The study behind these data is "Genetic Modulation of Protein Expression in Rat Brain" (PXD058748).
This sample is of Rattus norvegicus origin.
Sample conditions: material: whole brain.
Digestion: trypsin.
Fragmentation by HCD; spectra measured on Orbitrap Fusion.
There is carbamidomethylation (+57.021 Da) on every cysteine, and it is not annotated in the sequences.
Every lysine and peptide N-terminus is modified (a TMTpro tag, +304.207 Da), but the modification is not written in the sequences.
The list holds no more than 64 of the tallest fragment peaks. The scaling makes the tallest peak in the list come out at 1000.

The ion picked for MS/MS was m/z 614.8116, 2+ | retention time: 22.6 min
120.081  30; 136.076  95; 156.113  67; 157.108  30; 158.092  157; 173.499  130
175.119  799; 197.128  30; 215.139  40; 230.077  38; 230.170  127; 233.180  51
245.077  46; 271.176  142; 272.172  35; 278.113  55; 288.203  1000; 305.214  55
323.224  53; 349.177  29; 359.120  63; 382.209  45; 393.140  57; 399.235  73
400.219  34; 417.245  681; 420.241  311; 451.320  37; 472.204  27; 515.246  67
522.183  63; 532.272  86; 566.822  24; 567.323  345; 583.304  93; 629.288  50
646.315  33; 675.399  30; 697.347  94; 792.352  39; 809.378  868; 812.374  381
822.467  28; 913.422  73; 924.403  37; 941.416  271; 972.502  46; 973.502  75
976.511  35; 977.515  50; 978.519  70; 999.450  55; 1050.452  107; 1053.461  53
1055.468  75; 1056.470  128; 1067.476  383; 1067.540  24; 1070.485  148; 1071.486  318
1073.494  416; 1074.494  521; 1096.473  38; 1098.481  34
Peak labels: immonium Y at 136.076, y(1)-18 at 157.108, y(1)-17 at 158.092, y(1) at 175.119, internal ND at 230.077, internal DE at 245.077, y(2)-17 at 271.176, internal YN at 278.113, y(2) at 288.203, intact tag at 305.214, internal NDE at 359.120, internal YND at 393.140, y(3)-18 at 399.235, y(3)-17 at 400.219, y(3) at 417.245, b(1) at 420.241, internal NDEI at 472.204, y(4)-17 at 515.246, internal YNDE at 522.183, y(4) at 532.272, b(2) at 583.304, y(5)-17 at 629.288, y(5) at 646.315, b(3) at 697.347, y(6)-17 at 792.352, y(6) at 809.378, b(4) at 812.374, a(5) at 913.422, b(5) at 941.416
Peptide call: DYNDEIR - very high
Modified residues: only the fixed ones
Precursor error: +2.5 ppm
Matched intensity: 61%
Cleavages seen: 6 of 6
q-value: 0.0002
Measured neutral mass: 1227.609 Da
Order taken from the database: none